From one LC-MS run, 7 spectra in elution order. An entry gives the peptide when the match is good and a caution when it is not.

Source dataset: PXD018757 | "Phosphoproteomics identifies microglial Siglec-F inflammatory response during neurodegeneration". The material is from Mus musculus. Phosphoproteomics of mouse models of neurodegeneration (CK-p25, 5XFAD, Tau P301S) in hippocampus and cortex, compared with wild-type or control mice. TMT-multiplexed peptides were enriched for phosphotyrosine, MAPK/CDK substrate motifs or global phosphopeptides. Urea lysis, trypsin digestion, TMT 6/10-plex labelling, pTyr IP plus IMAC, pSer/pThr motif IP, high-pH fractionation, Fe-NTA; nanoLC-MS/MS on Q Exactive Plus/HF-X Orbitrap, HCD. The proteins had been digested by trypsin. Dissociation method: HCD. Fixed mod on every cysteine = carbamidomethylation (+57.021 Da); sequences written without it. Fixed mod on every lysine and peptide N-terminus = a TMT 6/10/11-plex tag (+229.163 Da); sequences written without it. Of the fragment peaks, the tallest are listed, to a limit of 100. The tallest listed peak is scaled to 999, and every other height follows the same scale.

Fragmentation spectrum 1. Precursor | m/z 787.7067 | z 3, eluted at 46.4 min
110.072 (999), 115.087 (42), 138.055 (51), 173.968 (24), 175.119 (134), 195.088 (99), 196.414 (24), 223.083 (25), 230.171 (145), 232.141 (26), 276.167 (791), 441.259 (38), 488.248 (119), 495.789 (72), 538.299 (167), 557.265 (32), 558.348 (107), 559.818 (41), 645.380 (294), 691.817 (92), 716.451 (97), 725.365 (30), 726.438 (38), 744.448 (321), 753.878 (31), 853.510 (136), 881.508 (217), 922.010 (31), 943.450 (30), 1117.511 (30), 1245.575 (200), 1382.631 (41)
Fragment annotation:
| m/z | ion |
|---|---|
| 175.119 | y1 |
| 276.167 | y2 |
| 488.248 | y4 |
| 558.348 | b3 |
| 645.380 | b4 |
| 744.448 | b5 |
| 881.508 | b6 |
| 441.259 | b6++ |
| 538.299 | b8++ |
| 725.365 | b12++ |
| 753.878 | b13++ |
| 557.265 | y5-H3PO4 |
| 943.450 | y9-H3PO4 |
| 1117.511 | y11-H3PO4 |
| 1245.575 | y13-H3PO4 |
| 1382.631 | y14-H3PO4 |
| 691.817 | y14-H3PO4++ |
| 726.438 | b5-H2O |
| 716.451 | a5 |
| 853.510 | a6 |
| 195.088 | internal-HG |
| 110.072 | imm. H |
| 230.171 | whole tag |
Rank 1: LSQSVHHGASSEGSLS(+79.97)PDTR
Posterior probability: 90%
Competing matches: LSQSVHHGASSEGS(+79.97)LSPDTR [5%]
Too few site-determining ions to place the modification firmly.
Mods: phosphorylation on S16; Chemical formula: C91[13C]4H155N29[15N]O38P; Error: +0.9 ppm; Protein match: Actin-binding protein WASF3 (Wasf3, Q8VHI6); Organism: Mus musculus

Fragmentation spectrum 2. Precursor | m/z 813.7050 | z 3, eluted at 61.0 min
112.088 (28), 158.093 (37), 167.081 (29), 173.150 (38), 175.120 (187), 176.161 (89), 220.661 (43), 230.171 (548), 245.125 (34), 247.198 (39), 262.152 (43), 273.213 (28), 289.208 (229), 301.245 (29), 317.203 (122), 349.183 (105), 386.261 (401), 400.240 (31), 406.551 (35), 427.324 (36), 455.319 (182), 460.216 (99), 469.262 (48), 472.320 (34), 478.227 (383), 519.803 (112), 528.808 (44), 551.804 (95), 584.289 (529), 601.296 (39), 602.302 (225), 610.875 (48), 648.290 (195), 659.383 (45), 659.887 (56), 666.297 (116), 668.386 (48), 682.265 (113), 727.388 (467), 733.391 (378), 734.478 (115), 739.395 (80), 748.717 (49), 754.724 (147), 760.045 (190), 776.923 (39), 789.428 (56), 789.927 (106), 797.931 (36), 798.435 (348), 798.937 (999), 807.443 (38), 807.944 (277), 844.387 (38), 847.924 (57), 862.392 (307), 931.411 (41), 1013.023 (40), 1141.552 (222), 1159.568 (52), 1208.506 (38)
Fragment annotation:
| m/z | ion |
|---|---|
| 175.120 | y1 |
| 262.152 | y2 |
| 349.183 | y3 |
| 478.227 | y4 |
| 862.392 | y8 |
| 317.203 | b1 |
| 158.093 | y1-NH3 |
| 245.125 | y2-NH3 |
| 460.216 | y4-H2O |
| 844.387 | y8-H2O |
| 931.411 | y9-H3PO4 |
| 1141.552 | y11-H3PO4 |
| 798.435 | y13-H3PO4++ |
| 400.240 | b2-CH4SO |
| 648.290 | b4-H3PO4 |
| 682.265 | b4-CH4SO |
| 551.804 | b6-H3PO4++ |
| 289.208 | a1 |
| 112.088 | imm. R-NH3 |
| 230.171 | whole tag |
Rank 1: SM(+15.99)S(+79.97)DPKPLS(+79.97)PTADESSR
Posterior probability: 95%
Competing matches: S(+79.97)M(+15.99)SDPKPLS(+79.97)PTADESSR [5%]
Too few site-determining ions to place the modification firmly.
Mods: oxidation on M2, phosphorylation on S3 and phosphorylation on S9; Chemical formula: C89[13C]8H163N23[15N]2O41P2S; Error: +3.6 ppm; Protein match: Protein piccolo (Pclo, Q9QYX7); Organism: Mus musculus

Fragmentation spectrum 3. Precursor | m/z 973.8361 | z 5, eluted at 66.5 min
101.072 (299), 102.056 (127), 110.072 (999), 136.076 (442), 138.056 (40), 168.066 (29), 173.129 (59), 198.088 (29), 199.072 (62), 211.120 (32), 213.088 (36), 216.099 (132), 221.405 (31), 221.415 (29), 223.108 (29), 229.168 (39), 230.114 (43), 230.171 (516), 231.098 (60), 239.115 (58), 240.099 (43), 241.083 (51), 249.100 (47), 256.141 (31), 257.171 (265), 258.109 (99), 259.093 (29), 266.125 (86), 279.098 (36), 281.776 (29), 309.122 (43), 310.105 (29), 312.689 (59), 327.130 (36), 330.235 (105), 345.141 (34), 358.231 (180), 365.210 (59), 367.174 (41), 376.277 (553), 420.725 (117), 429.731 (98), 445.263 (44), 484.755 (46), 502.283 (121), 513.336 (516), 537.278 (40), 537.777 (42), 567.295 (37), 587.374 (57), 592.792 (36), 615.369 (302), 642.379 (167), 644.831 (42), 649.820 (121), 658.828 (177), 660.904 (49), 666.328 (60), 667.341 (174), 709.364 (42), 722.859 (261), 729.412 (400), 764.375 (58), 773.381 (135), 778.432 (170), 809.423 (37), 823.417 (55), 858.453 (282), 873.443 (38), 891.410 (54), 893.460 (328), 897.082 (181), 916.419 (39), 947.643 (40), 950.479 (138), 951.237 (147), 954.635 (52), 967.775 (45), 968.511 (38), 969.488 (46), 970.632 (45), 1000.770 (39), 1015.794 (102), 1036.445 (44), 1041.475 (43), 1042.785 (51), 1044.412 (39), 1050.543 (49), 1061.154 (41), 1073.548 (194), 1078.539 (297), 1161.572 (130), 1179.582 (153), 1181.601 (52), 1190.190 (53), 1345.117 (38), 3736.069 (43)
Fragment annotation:
| m/z | ion |
|---|---|
| 376.277 | y1 |
| 513.336 | y2 |
| 257.171 | y2++ |
| 642.379 | y3 |
| 729.412 | y4 |
| 365.210 | y4++ |
| 858.453 | y5 |
| 429.731 | y5++ |
| 1073.548 | y7 |
| 537.278 | y7++ |
| 358.231 | b1 |
| 445.263 | b2 |
| 502.283 | b3 |
| 615.369 | b4 |
| 778.432 | b5 |
| 893.460 | b6 |
| 950.479 | b7 |
| 1078.539 | b8 |
| 1179.582 | b9 |
| 658.828 | b10++ |
| 722.859 | b11++ |
| 773.381 | b12++ |
| 873.443 | b14++ |
| 312.689 | y3-H2O++ |
| 420.725 | y5-H2O++ |
| 968.511 | y6-H2O |
| 969.488 | y6-NH3 |
| 484.755 | y6-H2O++ |
| 592.792 | y8-NH3++ |
| 1161.572 | b9-H2O |
| 649.820 | b10-H2O++ |
| 764.375 | b12-H2O++ |
| 330.235 | a1 |
| 587.374 | a4 |
| 1050.543 | a8 |
| 198.088 | internal-TN-H2O |
| 211.120 | internal-TH-CO |
| 213.088 | internal-PD |
| 216.099 | internal-TN |
| 230.114 | internal-QT |
| 231.098 | internal-TE |
| 239.115 | internal-TH |
| 240.099 | internal-EQ-H2O |
| 241.083 | internal-EE-H2O |
| 258.109 | internal-EQ |
| 259.093 | internal-EE |
| 266.125 | internal-HQ |
| 279.098 | internal-YD |
| 327.130 | internal-EQS-H2O |
| 345.141 | internal-EQS |
| 367.174 | internal-QTH |
| 101.072 | imm. Q |
| 102.056 | imm. E |
| 110.072 | imm. H |
| 136.076 | imm. Y |
| 230.171 | whole tag |
| 537.777 | y7++ isotope |
Rank 1: QSGLYDGQTHQTVTNCAQDRES(+79.97)PDGSYTEEQSQESEHK
Posterior probability: 60%
Competing matches: QSGLYDGQTHQTVTNCAQDRESPDGS(+79.97)YTEEQSQESEHK [15%]; QSGLYDGQTHQTVTNCAQDRESPDGSY(+79.97)TEEQSQESEHK [10%]; QSGLYDGQTHQTVTNCAQDRESPDGSYT(+79.97)EEQSQESEHK [10%]
Too few site-determining ions to place the modification firmly.
Protein match: Formin-binding protein 1 (Fnbp1, Q80TY0); Organism: Mus musculus

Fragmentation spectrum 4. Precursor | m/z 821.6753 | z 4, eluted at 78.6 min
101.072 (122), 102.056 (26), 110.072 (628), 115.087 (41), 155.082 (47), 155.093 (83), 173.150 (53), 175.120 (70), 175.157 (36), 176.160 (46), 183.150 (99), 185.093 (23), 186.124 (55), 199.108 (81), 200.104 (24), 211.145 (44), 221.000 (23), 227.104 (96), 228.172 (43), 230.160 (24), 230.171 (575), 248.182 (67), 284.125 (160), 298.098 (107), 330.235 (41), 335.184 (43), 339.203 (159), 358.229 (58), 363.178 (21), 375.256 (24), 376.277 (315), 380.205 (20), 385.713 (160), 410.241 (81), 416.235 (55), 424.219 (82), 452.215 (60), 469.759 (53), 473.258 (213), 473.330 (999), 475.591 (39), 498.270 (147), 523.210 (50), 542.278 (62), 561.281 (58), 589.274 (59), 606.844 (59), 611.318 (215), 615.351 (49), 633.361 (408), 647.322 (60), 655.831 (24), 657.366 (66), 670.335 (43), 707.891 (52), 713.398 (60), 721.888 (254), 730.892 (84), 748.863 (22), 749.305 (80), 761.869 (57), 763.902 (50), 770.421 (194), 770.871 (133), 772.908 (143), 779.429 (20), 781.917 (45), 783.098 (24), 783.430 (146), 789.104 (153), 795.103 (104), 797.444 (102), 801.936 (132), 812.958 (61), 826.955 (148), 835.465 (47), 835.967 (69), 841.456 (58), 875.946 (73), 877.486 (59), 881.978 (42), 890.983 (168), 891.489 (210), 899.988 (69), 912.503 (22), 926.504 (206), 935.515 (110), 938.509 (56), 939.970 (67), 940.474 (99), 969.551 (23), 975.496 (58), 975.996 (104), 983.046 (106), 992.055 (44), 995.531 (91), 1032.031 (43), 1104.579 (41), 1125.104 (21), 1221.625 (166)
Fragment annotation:
| m/z | ion |
|---|---|
| 376.277 | y1 |
| 473.330 | y2 |
| 633.361 | y3 |
| 770.421 | y4 |
| 385.713 | y4++ |
| 841.456 | y5 |
| 938.509 | y6 |
| 469.759 | y6++ |
| 995.531 | y7 |
| 498.270 | y7++ |
| 1221.625 | y9 |
| 611.318 | y9++ |
| 358.229 | b1 |
| 473.258 | b2 |
| 655.831 | b7++ |
| 770.871 | b9++ |
| 875.946 | b11++ |
| 939.970 | b12++ |
| 975.496 | b13++ |
| 1032.031 | b14++ |
| 615.351 | y3-H2O |
| 542.278 | b3-H3PO4 |
| 670.335 | b4-H3PO4 |
| 606.844 | b7-H3PO4++ |
| 647.322 | b7-NH3++ |
| 657.366 | b8-H3PO4++ |
| 721.888 | b9-H3PO4++ |
| 761.869 | b9-H2O++ |
| 826.955 | b11-H3PO4++ |
| 890.983 | b12-H3PO4++ |
| 926.504 | b13-H3PO4++ |
| 983.046 | b14-H3PO4++ |
| 330.235 | a1 |
| 155.082 | internal-GP |
| 183.150 | internal-PL-CO |
| 199.108 | internal-EP-CO |
| 200.104 | internal-QA |
| 211.145 | internal-PL |
| 227.104 | internal-EP |
| 284.125 | internal-PEG |
| 298.098 | internal-HC |
| 339.203 | internal-PLQ |
| 363.178 | internal-GPAH |
| 410.241 | internal-PLQA |
| 452.215 | internal-PEGPA |
| 589.274 | internal-PEGPAH |
| 101.072 | imm. Q |
| 102.056 | imm. E |
| 110.072 | imm. H |
| 230.171 | whole tag |
| 891.489 | b12-H3PO4++ isotope |
| 940.474 | b12++ isotope |
| 975.996 | b13++ isotope |
Rank 1: QDS(+79.97)QGQKTEPLQALPEGPAHCPK
Posterior probability: 99%
Mods: phosphorylation on S3; Chemical formula: C130[13C]12H231N35[15N]3O46PS; Error: +1.3 ppm; Protein match: Protein dispatched homolog 2 (Disp2, Q8CIP5); Organism: Mus musculus

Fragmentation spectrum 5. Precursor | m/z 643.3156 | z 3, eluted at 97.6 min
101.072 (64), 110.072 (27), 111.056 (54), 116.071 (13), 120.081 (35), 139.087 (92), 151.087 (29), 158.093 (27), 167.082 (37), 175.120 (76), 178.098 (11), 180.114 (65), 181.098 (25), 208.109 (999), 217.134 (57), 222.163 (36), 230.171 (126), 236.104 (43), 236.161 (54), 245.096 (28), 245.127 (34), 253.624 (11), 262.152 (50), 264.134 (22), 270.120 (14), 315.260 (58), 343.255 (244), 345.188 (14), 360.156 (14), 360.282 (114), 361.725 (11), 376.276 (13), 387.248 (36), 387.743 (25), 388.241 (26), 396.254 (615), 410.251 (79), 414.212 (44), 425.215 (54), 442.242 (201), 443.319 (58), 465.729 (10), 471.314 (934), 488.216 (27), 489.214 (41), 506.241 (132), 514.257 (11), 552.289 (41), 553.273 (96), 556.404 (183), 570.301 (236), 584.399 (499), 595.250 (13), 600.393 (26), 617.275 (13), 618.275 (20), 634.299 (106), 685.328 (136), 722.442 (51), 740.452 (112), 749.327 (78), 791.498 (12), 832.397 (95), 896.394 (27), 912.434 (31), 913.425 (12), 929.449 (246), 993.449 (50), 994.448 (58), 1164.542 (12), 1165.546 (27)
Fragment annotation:
| m/z | ion |
|---|---|
| 175.120 | y1 |
| 262.152 | y2 |
| 506.241 | y4 |
| 253.624 | y4++ |
| 634.299 | y5 |
| 749.327 | y6 |
| 896.394 | y7 |
| 993.449 | y8 |
| 343.255 | b1 |
| 471.314 | b2 |
| 584.399 | b3 |
| 158.093 | y1-NH3 |
| 245.127 | y2-NH3 |
| 345.188 | y3-CH4SO |
| 442.242 | y4-CH4SO |
| 489.214 | y4-NH3 |
| 570.301 | y5-CH4SO |
| 617.275 | y5-NH3 |
| 685.328 | y6-CH4SO |
| 832.397 | y7-CH4SO |
| 929.449 | y8-CH4SO |
| 740.452 | b5-H3PO4 |
| 315.260 | a1 |
| 443.319 | a2 |
| 556.404 | a3 |
| 245.096 | internal-PM(+15.99) |
| 360.156 | internal-PFD |
| 488.216 | internal-PFDQ |
| 101.072 | imm. Q |
| 120.081 | imm. F |
| 230.171 | whole tag |
| 994.448 | y8 isotope |
Rank 1: LQISS(+79.97)PPFDQPM(+15.99)SR
Posterior probability: 90%
Competing matches: LQIS(+79.97)SPPFDQPM(+15.99)SR [10%]
Too few site-determining ions to place the modification firmly.
Mods: phosphorylation on S5 and oxidation on M12; Chemical formula: C78[13C]4H132N20[15N]O28PS; Error: +7.1 ppm; Protein match: Cyclin-dependent kinase 17 (Cdk17, Q8K0D0); Organism: Mus musculus

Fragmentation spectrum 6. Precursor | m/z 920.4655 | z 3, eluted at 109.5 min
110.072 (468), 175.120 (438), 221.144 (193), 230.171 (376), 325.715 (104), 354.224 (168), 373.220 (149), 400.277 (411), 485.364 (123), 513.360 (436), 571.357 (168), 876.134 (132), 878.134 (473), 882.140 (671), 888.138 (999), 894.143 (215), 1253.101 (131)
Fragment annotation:
| m/z | ion |
|---|---|
| 175.120 | y1 |
| 373.220 | y3 |
| 571.357 | y5 |
| 400.277 | b2 |
| 513.360 | b3 |
| 325.715 | b4++ |
| 354.224 | b5++ |
| 485.364 | a3 |
| 110.072 | imm. H |
| 230.171 | whole tag |
Rank 1: GLLHGWS(+79.97)QSSTEEVPRDVVPTR
Posterior probability: 25%
Competing matches: GLLHGWSQSS(+79.97)TEEVPRDVVPTR [25%]; GLLHGWSQS(+79.97)STEEVPRDVVPTR [20%]; GLLHGWSQSST(+79.97)EEVPRDVVPTR [15%]
Too few site-determining ions to place the modification firmly.
Protein match: Sorbin and SH3 domain-containing protein 2 (Sorbs2, Q3UTJ2); Organism: Mus musculus

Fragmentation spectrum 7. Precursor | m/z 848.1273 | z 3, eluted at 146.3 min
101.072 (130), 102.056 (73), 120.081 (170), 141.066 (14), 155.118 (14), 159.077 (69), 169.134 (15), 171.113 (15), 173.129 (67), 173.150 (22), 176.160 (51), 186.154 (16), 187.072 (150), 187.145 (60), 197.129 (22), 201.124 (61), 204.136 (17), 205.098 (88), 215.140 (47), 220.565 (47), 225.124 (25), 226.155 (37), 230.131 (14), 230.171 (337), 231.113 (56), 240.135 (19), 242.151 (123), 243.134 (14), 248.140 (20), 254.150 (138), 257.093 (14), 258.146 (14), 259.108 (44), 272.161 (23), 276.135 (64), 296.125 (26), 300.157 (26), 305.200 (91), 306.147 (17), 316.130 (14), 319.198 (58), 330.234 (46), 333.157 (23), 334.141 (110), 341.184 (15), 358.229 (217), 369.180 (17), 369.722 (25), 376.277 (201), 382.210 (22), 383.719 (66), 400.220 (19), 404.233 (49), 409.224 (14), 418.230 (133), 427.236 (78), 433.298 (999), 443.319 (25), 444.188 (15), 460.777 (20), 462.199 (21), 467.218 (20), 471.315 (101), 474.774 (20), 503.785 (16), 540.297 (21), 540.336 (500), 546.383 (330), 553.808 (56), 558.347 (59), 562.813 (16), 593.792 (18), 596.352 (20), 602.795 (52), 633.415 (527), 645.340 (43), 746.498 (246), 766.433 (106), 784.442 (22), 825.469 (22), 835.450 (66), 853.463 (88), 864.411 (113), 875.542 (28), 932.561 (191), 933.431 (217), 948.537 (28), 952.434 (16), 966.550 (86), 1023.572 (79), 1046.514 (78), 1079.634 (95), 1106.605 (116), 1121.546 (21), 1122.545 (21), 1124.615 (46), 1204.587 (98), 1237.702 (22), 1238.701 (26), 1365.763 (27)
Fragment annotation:
| m/z | ion |
|---|---|
| 376.277 | y1 |
| 433.298 | y2 |
| 546.383 | y3 |
| 633.415 | y4 |
| 746.498 | y5 |
| 875.542 | y6 |
| 932.561 | y7 |
| 1079.634 | y8 |
| 358.229 | b1 |
| 471.315 | b2 |
| 864.411 | b5 |
| 1121.546 | b8 |
| 540.336 | b3-H3PO4 |
| 766.433 | b5-H3PO4 |
| 853.463 | b6-H3PO4 |
| 933.431 | b6-H2O |
| 966.550 | b7-H3PO4 |
| 1046.514 | b7-H2O |
| 1023.572 | b8-H3PO4 |
| 1124.615 | b9-H3PO4 |
| 1204.587 | b9-H2O |
| 1237.702 | b10-H3PO4 |
| 1365.763 | b11-H3PO4 |
| 330.234 | a1 |
| 443.319 | a2 |
| 141.066 | internal-GT-H2O |
| 159.077 | internal-GT |
| 171.113 | internal-LG |
| 173.129 | internal-SL-CO |
| 187.072 | internal-GE |
| 187.145 | internal-TL-CO |
| 197.129 | internal-TL-H2O |
| 201.124 | internal-SL |
| 205.098 | internal-FG |
| 215.140 | internal-TL |
| 225.124 | internal-EL-H2O |
| 240.135 | internal-SLG-H2O |
| 242.151 | internal-LQ |
| 243.134 | internal-EL |
| 248.140 | internal-QF-CO |
| 254.150 | internal-LGT-H2O |
| 258.146 | internal-SLG |
| 272.161 | internal-LGT |
| 276.135 | internal-QF |
| 300.157 | internal-GEL |
| 316.130 | internal-FGE-H2O |
| 333.157 | internal-QFG |
| 334.141 | internal-FGE |
| 400.220 | internal-GTLQ |
| 462.199 | internal-QFGE |
| 101.072 | imm. Q |
| 102.056 | imm. E |
| 120.081 | imm. F |
| 230.171 | whole tag |
| 1122.545 | b8 isotope |
| 1238.701 | b10-H3PO4 isotope |
Rank 1: QLS(+79.97)PESLGTLQFGELSLGK
Posterior probability: 99%
Mods: phosphorylation on S3; Chemical formula: C105[13C]8H187N24[15N]2O37P; Error: +4.1 ppm; Protein match: Microtubule-associated protein 1A (Map1a, Q9QYR6); Organism: Mus musculus